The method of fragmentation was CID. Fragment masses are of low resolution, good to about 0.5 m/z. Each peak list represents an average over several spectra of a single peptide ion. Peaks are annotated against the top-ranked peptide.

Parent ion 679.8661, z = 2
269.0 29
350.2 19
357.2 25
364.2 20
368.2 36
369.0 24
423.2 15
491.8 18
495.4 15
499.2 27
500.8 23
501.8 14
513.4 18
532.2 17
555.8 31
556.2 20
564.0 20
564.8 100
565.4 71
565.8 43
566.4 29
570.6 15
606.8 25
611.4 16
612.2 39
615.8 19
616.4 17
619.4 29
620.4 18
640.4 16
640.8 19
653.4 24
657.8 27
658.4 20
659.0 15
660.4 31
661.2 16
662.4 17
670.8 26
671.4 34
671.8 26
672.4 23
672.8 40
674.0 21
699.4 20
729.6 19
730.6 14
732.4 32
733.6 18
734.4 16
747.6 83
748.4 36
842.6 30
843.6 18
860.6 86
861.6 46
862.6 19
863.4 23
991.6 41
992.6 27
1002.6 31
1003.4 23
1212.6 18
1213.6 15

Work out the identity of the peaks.
350.2 b3-H2O | 357.2 y3 | 368.2 b3 | 495.4 y4-H2O | 499.2 b4 | 513.4 y4 | 564.8 y9(2+) | 612.2 b5 | 660.4 y5 | 670.8 prec-H2O(2+) | 699.4 b6 | 747.6 y6 | 748.4 y6+i | 842.6 y7-H2O | 843.6 y7-H2O+i | 860.6 y7 | 861.6 y7+i | 991.6 y8 | 992.6 y8+i | 1002.6 b8 | 1003.4 b8+i | 1212.6 b10 | 1213.6 b10+i

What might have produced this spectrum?
TEHMLSFRPIK, 0.99

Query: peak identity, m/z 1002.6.
For m/z 1002.6, the assignment is b8: the first 8 residues (TEHMLSFR), charge 1+.

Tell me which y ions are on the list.
y3, y4, y5, y6, y7, y8 and y9.

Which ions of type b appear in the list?
b3, b4, b5, b6, b8 and b10.